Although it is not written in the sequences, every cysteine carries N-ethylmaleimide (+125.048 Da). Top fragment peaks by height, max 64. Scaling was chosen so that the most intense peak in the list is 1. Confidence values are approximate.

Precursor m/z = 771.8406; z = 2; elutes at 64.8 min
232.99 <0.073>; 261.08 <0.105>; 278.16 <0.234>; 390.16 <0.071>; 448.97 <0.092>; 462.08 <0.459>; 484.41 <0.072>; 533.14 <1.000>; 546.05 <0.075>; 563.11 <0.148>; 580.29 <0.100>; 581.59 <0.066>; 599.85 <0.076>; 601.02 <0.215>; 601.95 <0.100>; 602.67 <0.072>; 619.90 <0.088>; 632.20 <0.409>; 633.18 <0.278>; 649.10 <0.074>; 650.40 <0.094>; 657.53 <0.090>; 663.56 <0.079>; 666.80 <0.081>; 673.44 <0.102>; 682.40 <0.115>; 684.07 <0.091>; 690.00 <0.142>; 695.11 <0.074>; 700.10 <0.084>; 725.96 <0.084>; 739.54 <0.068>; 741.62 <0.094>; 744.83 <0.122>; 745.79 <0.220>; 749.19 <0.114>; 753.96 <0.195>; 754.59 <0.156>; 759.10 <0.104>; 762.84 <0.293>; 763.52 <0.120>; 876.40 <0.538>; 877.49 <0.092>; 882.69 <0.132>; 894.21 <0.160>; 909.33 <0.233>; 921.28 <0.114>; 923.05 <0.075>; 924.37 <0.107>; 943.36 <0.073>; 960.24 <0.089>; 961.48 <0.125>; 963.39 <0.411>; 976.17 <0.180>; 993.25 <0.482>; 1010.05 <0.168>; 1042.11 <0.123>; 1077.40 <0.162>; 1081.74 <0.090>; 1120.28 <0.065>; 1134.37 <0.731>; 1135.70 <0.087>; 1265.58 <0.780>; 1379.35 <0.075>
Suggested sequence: YNMGNSLMVACSK
Confidence: confident
Modified residues: only the fixed ones; Formula: C64H103N17O21S3; Calculated monoisotopic mass: 1541.6677 Da; Share of listed intensity explained: 54%; Bonds covered: 8 of 12; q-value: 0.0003; Stretches of unproven order: Y1-N2, L7-M8, C11-K13
Matched peaks: b_2-NH3 at 261.08; b_2 at 278.16; b_4-NH3 at 448.97; y_3 at 462.08; y_4 at 533.14; b_5-NH3 at 563.11; y_5 at 632.20; b_6-H2O at 649.10; p-H2O++ at 762.84; y_7 at 876.40; y_7 isotope at 877.49; b_8-NH3 at 894.21; y_8 at 963.39; b_9-NH3 at 993.25; y_9 at 1077.40; y_10 at 1134.37; y_11 at 1265.58

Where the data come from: Protein digestion was performed with trypsin. For these measurements the instrument was Orbitrap Fusion Lumos and fragmentation was done by CID. The fragment scans are low resolution (about ±0.5 m/z).